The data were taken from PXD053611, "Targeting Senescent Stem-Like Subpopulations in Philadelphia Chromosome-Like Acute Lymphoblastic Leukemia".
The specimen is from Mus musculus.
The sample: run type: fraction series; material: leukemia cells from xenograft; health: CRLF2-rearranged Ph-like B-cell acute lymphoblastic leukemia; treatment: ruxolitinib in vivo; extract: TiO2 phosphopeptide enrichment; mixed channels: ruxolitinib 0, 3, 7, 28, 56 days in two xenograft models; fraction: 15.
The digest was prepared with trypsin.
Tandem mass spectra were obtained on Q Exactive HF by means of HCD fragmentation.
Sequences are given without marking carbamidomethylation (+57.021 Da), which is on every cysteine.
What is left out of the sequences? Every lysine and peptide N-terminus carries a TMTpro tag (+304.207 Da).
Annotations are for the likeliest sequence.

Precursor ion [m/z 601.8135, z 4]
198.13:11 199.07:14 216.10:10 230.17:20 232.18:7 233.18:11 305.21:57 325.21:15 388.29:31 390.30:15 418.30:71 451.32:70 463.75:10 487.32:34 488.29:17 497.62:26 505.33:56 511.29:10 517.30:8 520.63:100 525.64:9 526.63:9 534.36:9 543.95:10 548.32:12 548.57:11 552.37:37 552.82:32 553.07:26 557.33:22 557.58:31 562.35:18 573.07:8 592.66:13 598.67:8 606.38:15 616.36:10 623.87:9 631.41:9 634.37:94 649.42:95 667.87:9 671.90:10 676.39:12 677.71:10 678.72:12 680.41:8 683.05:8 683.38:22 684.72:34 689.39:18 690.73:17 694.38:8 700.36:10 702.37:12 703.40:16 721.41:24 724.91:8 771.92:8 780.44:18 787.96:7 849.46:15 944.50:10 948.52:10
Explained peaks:
216.10: int SQ
305.21: tag ion
325.21: y3(2+)
390.30: a1
418.30: b1
451.32: y1
487.32: b2-H2O
505.33: b2
534.36: y2-H2O
552.37: y2
606.38: a3
616.36: b3-H2O
631.41: y3-H2O
634.37: b3
649.42: y3
667.87: b9-H3PO4(2+)
703.40: b4-H2O
721.41: b4
849.46: b5
Rank 1: LSESQLS(ph)FRRS(ph)PTK, confident
PTMs: phosphorylation on S7 and phosphorylation on S11 | Molecular formula: C86[13C]14H170N24[15N]4O35P2 | Calculated monoisotopic mass: 2403.2210 Da | Explained intensity: 48% | Bond coverage: 8 of 13 | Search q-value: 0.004 | From protein: RNA-binding protein 14 (Rbm14, Q8C2Q3) | Residues: 617-630 | Order taken from the database: L6-S11